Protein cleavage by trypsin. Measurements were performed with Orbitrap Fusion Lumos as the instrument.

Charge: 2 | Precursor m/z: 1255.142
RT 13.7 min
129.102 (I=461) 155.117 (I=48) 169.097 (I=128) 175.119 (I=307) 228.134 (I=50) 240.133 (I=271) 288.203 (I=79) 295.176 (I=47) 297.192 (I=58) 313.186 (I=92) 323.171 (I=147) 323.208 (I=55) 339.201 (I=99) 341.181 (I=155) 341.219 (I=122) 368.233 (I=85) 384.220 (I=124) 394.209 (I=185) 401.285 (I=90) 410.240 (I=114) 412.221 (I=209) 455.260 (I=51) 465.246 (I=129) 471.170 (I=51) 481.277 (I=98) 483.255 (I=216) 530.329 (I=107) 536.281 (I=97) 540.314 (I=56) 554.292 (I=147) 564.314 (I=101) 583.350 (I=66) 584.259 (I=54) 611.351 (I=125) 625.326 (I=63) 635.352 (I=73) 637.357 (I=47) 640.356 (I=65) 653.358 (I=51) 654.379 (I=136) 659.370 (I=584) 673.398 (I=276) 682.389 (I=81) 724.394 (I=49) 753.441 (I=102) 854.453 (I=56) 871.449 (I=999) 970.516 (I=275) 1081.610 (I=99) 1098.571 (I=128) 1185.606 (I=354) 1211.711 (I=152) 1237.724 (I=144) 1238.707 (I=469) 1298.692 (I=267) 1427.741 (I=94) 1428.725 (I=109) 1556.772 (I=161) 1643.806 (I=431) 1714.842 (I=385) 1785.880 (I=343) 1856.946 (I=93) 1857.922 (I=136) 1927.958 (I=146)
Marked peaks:
m/z 169.097: int. PA
m/z 175.119: y1
m/z 228.134: int. QV
m/z 240.133: int. PAA
m/z 288.203: y2
m/z 297.192: int. KPA
m/z 339.201: b3
m/z 341.181: int. PAAT
m/z 401.285: y3
m/z 410.240: b4
m/z 412.221: int. SQVP
m/z 471.170: int. PDEE
m/z 481.277: b5
m/z 483.255: int. PAATAA
m/z 530.329: y4
m/z 564.314: b6-18
m/z 635.352: b7-18
m/z 653.358: b7
m/z 659.370: y5
m/z 724.394: b8
m/z 871.449: y7
m/z 970.516: y8
m/z 1098.571: y9
m/z 1185.606: y10
m/z 1298.692: y11
m/z 1427.741: y12
m/z 1556.772: y13
m/z 1643.806: y14
m/z 1714.842: y15
m/z 1785.880: y16
m/z 1927.958: y18
Shortlist:
  [Acetyl]-AKPAATAAAASEELSQVPDEELLR: 0.80
  AK[Acetyl]PAATAAAASEELSQVPDEELLR: 0.20
Localization is not certain.
Neutral mass: 2508.269 Da